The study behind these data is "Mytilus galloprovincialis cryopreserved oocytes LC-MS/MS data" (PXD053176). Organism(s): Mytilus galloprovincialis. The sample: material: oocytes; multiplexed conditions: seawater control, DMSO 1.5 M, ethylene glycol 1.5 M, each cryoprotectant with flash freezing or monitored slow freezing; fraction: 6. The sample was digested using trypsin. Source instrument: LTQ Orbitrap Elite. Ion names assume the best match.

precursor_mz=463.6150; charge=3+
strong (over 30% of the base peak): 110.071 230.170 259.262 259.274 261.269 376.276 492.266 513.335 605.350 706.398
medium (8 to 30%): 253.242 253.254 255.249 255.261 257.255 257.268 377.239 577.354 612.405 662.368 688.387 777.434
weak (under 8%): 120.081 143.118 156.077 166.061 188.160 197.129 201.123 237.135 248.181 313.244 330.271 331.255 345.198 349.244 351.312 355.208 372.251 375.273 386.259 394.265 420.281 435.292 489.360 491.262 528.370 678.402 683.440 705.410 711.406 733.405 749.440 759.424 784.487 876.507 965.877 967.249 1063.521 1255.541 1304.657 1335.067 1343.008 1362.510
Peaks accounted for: 110.071 imm(H) | 120.081 imm(F) | 230.170 tag ion | 237.135 internal VH | 349.244 a1 | 376.276 y1 | 377.239 b1 | 492.266 b2 | 513.335 y2 | 577.354 a3 | 605.350 b3 | 612.405 y3 | 678.402 a4 | 683.440 y4 | 688.387 b4-H2O | 706.398 b4 | 749.440 a5 | 759.424 b5-H2O | 777.434 b5 | 784.487 y5 | 876.507 b6
Candidate: (tmt)-FDITAVHK(tmt), 99%
PTMs: a TMT 6/10/11-plex tag on the N-terminus and a TMT 6/10/11-plex tag on K8; Molecular formula: C59[13C]8H107N13[15N]2O16; Matched intensity: 64%; Backbone bonds with an ion: 7 of 7; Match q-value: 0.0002; Source protein: Large ribosomal subunit protein mL39 (MGAL_10B003567, A0A8B6FKD2); Observed mass: 1387.823 Da; Order not shown by the fragments: none